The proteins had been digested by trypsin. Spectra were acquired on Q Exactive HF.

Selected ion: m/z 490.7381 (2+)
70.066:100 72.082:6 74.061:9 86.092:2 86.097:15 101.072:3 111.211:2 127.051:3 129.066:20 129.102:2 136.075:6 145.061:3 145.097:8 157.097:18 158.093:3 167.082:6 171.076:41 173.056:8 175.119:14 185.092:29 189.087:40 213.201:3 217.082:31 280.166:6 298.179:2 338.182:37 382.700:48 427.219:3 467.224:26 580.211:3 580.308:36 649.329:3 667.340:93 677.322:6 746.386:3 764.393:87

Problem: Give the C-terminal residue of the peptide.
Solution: R (arginine).

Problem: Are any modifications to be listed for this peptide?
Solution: No, none to report.

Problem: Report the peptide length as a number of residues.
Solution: Residues: 8.

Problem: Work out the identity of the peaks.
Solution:
  70.066 Imm-P
  74.061 a1
  86.097 Imm-L/I
  136.075 Imm-Y
  157.097 int. PS-CO
  158.093 y1-NH3
  167.082 int. PS-H2O
  175.119 y1
  185.092 int. PS
  189.087 a2
  217.082 b2
  338.182 y2
  382.700 y6^2
  427.219 int. PSIE
  467.224 y3
  580.308 y4
  649.329 y5-H2O
  667.340 y5
  746.386 y6-H2O
  764.393 y6

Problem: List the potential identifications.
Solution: TDPSIEYR (99%)

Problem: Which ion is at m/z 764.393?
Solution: The m/z 764.393 peak is y6, meaning the last 6 residues (PSIEYR), charge 1+.

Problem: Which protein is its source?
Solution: Uncharacterized protein (NMQ05_08205, A0ACD4BA74, Microbacterium maritypicum), residues 154 to 161 (other genes whose proteins hold it: 1).